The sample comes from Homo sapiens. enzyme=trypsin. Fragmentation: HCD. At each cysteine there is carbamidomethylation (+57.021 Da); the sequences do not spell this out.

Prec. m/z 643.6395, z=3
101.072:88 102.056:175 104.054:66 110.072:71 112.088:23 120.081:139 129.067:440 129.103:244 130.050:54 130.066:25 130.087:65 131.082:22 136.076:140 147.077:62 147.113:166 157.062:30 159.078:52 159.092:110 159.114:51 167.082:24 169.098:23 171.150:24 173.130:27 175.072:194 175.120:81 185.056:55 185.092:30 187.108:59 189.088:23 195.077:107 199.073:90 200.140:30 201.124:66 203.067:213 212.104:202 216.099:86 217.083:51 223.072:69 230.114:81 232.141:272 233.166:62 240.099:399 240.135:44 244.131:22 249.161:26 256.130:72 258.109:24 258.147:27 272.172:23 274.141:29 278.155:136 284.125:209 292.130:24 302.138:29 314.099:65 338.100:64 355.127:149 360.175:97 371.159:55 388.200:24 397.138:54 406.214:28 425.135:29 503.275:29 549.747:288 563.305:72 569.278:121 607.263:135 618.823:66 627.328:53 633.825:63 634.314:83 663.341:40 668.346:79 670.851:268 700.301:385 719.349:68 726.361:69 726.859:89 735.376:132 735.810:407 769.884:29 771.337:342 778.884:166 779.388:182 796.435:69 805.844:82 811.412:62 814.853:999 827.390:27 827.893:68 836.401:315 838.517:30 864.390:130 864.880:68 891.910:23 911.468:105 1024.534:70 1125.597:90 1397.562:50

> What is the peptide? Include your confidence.
1. EQDSESQTLDKVYQMK, very high, 99%

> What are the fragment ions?
m/z 101.072: imm. Q
m/z 102.056: a1
m/z 104.054: imm. M
m/z 129.103: y1-H2O
m/z 130.087: y1-NH3
m/z 136.076: imm. Y
m/z 147.113: y1
m/z 230.114: a2
m/z 240.099: b2-H2O
m/z 258.109: b2
m/z 278.155: y2
m/z 355.127: b3-H2O
m/z 388.200: y3-H2O
m/z 406.214: y3
m/z 563.305: y9^2+
m/z 569.278: y4
m/z 618.823: y10-NH3^2+
m/z 627.328: y10^2+
m/z 668.346: y5
m/z 670.851: y11^2+
m/z 726.361: y12-H2O^2+
m/z 726.859: y12-NH3^2+
m/z 735.376: y12^2+
m/z 769.884: y13-H2O^2+
m/z 778.884: y13^2+
m/z 779.388: y13^2+ isotope
m/z 796.435: y6
m/z 827.390: y14-H2O^2+
m/z 827.893: y14-NH3^2+
m/z 836.401: y14^2+
m/z 891.910: b15^2+
m/z 911.468: y7
m/z 1024.534: y8
m/z 1125.597: y9

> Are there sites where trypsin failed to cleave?
The count is 1, after K11.

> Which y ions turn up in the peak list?
y1, y2, y3, y4, y5, y6, y7, y8, y9, y10, y11, y12, y13 and y14.

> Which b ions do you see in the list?
b2 and b15.

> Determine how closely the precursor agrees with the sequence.
We calculate m/z 643.6351, so the error is +6.9 ppm.